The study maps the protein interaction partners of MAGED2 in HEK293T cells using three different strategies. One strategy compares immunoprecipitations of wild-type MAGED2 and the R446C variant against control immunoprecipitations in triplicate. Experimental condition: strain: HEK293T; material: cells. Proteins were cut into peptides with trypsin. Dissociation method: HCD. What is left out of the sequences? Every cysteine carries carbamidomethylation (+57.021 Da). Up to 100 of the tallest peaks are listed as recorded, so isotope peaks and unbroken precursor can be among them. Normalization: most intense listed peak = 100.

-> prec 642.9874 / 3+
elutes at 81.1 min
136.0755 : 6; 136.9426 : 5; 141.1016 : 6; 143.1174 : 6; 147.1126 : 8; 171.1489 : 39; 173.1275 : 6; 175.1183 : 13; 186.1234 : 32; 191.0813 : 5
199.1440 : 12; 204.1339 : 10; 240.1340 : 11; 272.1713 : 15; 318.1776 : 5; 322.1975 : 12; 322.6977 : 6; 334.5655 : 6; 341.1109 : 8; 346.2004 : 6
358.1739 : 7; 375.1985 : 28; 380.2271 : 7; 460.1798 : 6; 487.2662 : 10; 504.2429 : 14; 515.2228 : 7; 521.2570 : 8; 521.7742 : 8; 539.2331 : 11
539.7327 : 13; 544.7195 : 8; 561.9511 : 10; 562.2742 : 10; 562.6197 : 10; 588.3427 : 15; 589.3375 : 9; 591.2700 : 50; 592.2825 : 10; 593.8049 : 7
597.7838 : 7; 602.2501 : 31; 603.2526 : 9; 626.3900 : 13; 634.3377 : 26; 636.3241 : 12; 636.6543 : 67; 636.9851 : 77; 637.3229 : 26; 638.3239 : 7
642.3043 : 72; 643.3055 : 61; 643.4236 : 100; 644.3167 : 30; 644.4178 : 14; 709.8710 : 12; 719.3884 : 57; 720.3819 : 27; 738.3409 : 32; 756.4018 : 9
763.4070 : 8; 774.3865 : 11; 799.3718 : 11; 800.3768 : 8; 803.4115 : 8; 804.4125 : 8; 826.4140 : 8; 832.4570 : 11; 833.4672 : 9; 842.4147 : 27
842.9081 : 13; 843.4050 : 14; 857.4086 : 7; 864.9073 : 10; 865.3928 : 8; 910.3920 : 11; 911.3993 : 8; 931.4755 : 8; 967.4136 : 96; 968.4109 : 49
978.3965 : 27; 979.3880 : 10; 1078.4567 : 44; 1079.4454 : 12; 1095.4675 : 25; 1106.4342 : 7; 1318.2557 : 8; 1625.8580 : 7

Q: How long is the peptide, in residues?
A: 18 residues.

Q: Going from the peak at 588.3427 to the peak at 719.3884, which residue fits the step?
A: Spacing 131.0457 -> methionine (M), residue mass 131.0405.

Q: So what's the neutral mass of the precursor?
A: Result 1925.940 Da; calc: (m/z − 1.00728) × 3.

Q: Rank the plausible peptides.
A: {"VVKNFMIQGGDFSEGNGK": 0.99}

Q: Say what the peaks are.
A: 147.1126 [y1] | 204.1339 [y2] | 318.1776 [y3] | 375.1985 [y4] | 504.2429 [y5] | 591.2700 [y6] | 738.3409 [y7] | 910.3920 [y9] | 967.4136 [y10] | 1095.4675 [y11] | 864.9073 [y16²⁺] | 199.1440 [b2] | 588.3427 [b5] | 719.3884 [b6] | 186.1234 [y2-H2O] | 358.1739 [y4-NH3] | 1078.4567 [y11-NH3] | 539.2331 [y11-H2O²⁺] | 539.7327 [y11-NH3²⁺] | 171.1489 [a2] | 521.2570 [int KNFM] | 911.3993 [y9 13C] | 968.4109 [y10 13C]

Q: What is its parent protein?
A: NK-tumor recognition protein (NKTR, P30414), residues 67 to 84.

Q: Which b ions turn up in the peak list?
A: b2, b5 and b6.

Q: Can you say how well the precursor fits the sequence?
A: Calculated m/z: 642.9841; error: +5.1 ppm.

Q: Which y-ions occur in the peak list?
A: y1, y2, y3, y4, y5, y6, y7, y9, y10, y11 and y16.